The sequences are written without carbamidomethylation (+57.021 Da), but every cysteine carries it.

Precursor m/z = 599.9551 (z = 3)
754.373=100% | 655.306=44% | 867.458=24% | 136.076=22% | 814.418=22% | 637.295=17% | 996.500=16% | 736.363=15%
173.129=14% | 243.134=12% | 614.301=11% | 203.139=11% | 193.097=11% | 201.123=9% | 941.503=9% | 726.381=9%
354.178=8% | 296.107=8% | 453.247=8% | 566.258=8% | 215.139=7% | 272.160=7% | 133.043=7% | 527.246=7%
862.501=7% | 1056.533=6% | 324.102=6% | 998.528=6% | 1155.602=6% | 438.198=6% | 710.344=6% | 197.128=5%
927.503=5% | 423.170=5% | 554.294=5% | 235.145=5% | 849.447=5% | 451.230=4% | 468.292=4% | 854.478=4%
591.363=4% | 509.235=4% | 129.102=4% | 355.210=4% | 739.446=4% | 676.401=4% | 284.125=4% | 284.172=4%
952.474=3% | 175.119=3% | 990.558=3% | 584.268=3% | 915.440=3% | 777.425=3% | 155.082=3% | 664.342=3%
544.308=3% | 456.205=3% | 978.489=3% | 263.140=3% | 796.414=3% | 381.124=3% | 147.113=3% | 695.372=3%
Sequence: GYCYVVDSDGTIIAHK
Probability correct: 0.90
Close rivals: none close
PTMs: only the fixed ones | Calculated monoisotopic mass: 1796.8403 Da | Precursor neutral mass: 1796.843 Da
Ion assignments:
754.373=100% "n/a" | 655.306=44% "n/a" | 867.458=24% "n/a" | 136.076=22% "imm. Y" | 814.418=22% "n/a" | 637.295=17% "n/a" | 996.500=16% "n/a" | 736.363=15% "n/a"
173.129=14% "n/a" | 243.134=12% "n/a" | 614.301=11% "n/a" | 203.139=11% "n/a" | 193.097=11% "a2+" | 201.123=9% "n/a" | 941.503=9% "y9+" | 726.381=9% "n/a"
354.178=8% "n/a" | 296.107=8% "n/a" | 453.247=8% "n/a" | 566.258=8% "n/a" | 215.139=7% "n/a" | 272.160=7% "n/a" | 133.043=7% "imm. C(cam)" | 527.246=7% "n/a"
862.501=7% "n/a" | 1056.533=6% "y10+" | 324.102=6% "n/a" | 998.528=6% "n/a" | 1155.602=6% "y11+" | 438.198=6% "n/a" | 710.344=6% "n/a" | 197.128=5% "n/a"
927.503=5% "n/a" | 423.170=5% "n/a" | 554.294=5% "n/a" | 235.145=5% "n/a" | 849.447=5% "n/a" | 451.230=4% "n/a" | 468.292=4% "y4+" | 854.478=4% "y8+"
591.363=4% "n/a" | 509.235=4% "n/a" | 129.102=4% "y1-H2O+" | 355.210=4% "y3+" | 739.446=4% "y7+" | 676.401=4% "n/a" | 284.125=4% "n/a" | 284.172=4% "y2+"
952.474=3% "n/a" | 175.119=3% "n/a" | 990.558=3% "n/a" | 584.268=3% "n/a" | 915.440=3% "n/a" | 777.425=3% "n/a" | 155.082=3% "n/a" | 664.342=3% "n/a"
544.308=3% "n/a" | 456.205=3% "n/a" | 978.489=3% "n/a" | 263.140=3% "n/a" | 796.414=3% "n/a" | 381.124=3% "b3+" | 147.113=3% "y1+" | 695.372=3% "n/a"

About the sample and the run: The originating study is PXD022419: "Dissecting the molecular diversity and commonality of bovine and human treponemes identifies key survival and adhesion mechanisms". The sample: organism: Treponema phagedenis; material: cell pellet. The protease here was trypsin. The spectra were recorded on Q Exactive.